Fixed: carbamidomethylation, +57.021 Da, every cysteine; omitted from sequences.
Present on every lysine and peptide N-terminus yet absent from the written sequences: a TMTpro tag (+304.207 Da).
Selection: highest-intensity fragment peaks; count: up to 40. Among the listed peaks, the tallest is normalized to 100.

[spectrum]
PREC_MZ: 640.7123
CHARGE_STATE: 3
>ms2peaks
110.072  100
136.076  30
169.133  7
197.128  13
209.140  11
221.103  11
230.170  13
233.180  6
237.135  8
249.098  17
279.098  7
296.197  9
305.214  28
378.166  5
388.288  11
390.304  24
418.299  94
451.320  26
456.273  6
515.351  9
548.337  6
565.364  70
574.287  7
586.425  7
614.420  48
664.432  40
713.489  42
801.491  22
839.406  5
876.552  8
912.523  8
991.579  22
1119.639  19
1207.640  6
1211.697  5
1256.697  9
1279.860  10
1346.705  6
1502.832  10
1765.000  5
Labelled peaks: y1 +K 451.320, y2 +N 565.364, y3 +V 664.432, y4 +H 801.491, y7 +YDQ 1207.640, y10 +PVV 1502.832, b1 +L 418.299, b2 +P 515.351, b3 +V 614.420, b4 +V 713.489, b5 +Y 876.552, b6 +D 991.579, b7 +Q 1119.639, b8 +H 1256.697, y2-17 548.337, y5-17 912.523, a1 390.304, a3 586.425, int(PV-28) 169.133, int(PV) 197.128, int(HV-28) 209.140, int(HV) 237.135, int(YD) 279.098, int(PVV) 296.197, int(VYD) 378.166, int(PVVYD) 574.287, immonium H 110.072, immonium Y 136.076, tag ion 305.214
Putative peptide: LPVVYDQHVNK (confidence 0.99)
Mods: only the fixed ones
Theoretical neutral mass: 1919.1126 Da
Error: +1.3 ppm
Matched intensity: 88%
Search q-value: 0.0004
Taxon: Python bivittatus
Observed mass: 1919.115 Da

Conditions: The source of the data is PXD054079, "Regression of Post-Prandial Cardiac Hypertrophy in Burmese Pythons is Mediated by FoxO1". Origin (species): Python bivittatus. Experimental condition: material: heart ventricle tissue; mixed: pooled feeding timepoints (TMT multiplex). The enzyme used for digestion was trypsin. Which instrument? Q Exactive HF-X. Peaks come from MaxQuant's processed lists, in which most multiply charged fragments are given as 1+.